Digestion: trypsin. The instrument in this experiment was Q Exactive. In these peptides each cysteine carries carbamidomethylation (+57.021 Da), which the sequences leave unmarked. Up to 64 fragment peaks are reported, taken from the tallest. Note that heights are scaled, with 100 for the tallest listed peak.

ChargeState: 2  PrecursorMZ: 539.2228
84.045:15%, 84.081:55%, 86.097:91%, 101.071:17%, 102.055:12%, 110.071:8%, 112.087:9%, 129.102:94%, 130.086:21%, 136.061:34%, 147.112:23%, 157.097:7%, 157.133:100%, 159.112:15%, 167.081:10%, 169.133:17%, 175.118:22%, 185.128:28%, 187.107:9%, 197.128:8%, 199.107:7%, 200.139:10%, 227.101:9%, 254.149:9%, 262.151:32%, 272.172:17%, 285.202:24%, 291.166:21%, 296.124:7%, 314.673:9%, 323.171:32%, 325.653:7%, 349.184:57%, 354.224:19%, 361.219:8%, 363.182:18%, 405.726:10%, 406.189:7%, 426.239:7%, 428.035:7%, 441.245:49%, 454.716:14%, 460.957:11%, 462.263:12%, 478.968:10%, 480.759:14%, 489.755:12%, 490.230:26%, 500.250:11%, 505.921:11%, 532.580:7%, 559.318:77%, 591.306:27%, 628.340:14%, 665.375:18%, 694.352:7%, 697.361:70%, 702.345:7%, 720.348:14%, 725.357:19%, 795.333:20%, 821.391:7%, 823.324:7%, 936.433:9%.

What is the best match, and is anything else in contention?
AIS(ph)S(ph)PTVSR
P(correct): 0.99
Also possible: none found

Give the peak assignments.
mz,ion
86.097,imm L/I
112.087,imm R-NH3
157.133,a2
175.118,y1
185.128,b2
254.149,b3-H3PO4
262.151,y2
314.673,y6-H3PO4++
361.219,y3
454.716,y8-H3PO4++
462.263,y4
490.230,parent-H3PO4++
559.318,y5
628.340,y6-H3PO4
795.333,y7-H3PO4

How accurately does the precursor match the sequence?
Compared with the calculated m/z (539.2225), the error amounts to +0.5 ppm.